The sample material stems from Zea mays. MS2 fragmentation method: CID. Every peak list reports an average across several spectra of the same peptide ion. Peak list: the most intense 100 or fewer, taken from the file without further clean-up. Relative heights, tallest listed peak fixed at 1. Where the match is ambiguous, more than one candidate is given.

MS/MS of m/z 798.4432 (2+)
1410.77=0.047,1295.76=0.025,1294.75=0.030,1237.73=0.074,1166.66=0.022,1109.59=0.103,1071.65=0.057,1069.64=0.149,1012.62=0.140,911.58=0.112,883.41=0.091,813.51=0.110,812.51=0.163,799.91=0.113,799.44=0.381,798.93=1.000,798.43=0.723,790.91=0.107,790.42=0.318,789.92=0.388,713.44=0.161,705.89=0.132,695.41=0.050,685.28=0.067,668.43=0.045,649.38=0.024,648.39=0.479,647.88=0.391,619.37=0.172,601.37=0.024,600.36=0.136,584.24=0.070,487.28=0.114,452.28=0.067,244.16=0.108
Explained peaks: 244.16 -> y2, 487.28 -> y4, 584.24 -> b6, 600.36 -> y5, 601.37 -> y5 iso1, 619.37 -> y12 2+, 647.88 -> y13 2+, 648.39 -> y13 2+ iso1, 685.28 -> b7, 713.44 -> y6, 789.92 -> prec-NH3 2+, 790.42 -> prec-NH3 2+ iso1, 790.91 -> prec-NH3 2+ iso2, 798.43 -> prec 2+, 798.93 -> prec 2+ iso1, 799.44 -> prec 2+ iso2, 812.51 -> y7, 813.51 -> y7 iso1, 883.41 -> b9, 911.58 -> y8, 1012.62 -> y9, 1069.64 -> y10, 1109.59 -> b11, 1237.73 -> y12, 1294.75 -> y13, 1295.76 -> y13 iso1
Possible peptides:
- WDGPAGTVVLIDKPK	confident, 99%
Calculated mass: 1594.8719 Da
Share of listed intensity explained: 91%